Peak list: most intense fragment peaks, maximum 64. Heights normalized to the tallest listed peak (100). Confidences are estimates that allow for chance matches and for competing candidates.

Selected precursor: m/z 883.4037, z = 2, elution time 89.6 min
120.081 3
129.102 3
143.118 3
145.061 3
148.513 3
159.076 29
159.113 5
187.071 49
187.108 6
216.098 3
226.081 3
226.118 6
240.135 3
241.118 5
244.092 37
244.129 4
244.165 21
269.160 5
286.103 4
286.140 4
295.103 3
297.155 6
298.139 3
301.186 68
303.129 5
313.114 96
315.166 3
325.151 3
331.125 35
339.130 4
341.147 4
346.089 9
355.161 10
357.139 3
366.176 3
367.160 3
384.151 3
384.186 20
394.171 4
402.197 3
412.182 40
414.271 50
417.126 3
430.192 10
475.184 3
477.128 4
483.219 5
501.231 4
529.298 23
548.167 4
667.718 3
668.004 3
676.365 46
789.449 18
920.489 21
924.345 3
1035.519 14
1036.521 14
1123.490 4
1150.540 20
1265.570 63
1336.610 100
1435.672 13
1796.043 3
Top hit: DAGSVADDDMIFDIGPK
P(correct): 99%
Other possibilities: none
PTMs: none
Chemical formula: C75H116N18O29S
Precursor mass error: +3.0 ppm
Backbone bonds with an ion: 14 of 16
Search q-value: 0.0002
Source protein: Phosphoglycerate kinase (pgk, A0A2K8U436)
Residues: 279-295
Measured neutral mass: 1764.793 Da
Ion assignments:
- immonium F, 120.081
- y1-18, 129.102
- int. GS, 145.061
- a2, 159.076
- int. SV-28, 159.113
- b2, 187.071
- int. SV, 187.108
- a3, 216.098
- b3-18, 226.081
- int. GSV-18, 226.118
- b3, 244.092
- int. GSV, 244.129
- y2, 244.165
- int. VAD, 286.140
- y3, 301.186
- a4, 303.129
- b4-18, 313.114
- int. AGSV, 315.166
- b4, 331.125
- int. DDD, 346.089
- a5, 402.197
- b5-18, 412.182
- y4, 414.271
- int. ADDD, 417.126
- b5, 430.192
- int. DDMI, 475.184
- int. DDDM, 477.128
- b6-18, 483.219
- b6, 501.231
- y5, 529.298
- y6, 676.365
- y7, 789.449
- y8, 920.489
- y9, 1035.519
- y9 13C, 1036.521
- y10, 1150.540
- y11, 1265.570
- y12, 1336.610
- y13, 1435.672

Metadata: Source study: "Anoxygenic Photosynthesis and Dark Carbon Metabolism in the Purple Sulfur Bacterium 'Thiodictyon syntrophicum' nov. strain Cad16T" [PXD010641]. The sample under study is from Candidatus Thiodictyon syntrophicum str. Cad16. Recorded for this sample: strain: Cad16T; genome: GCA_002813775.1; material: cells from in situ dialysis bag culture; medium: autotrophic Pfennig's medium II; setting: Lake Cadagno chemocline, in situ. Cleavage enzyme: trypsin. Instrument: Q Exactive (fragmentation by HCD).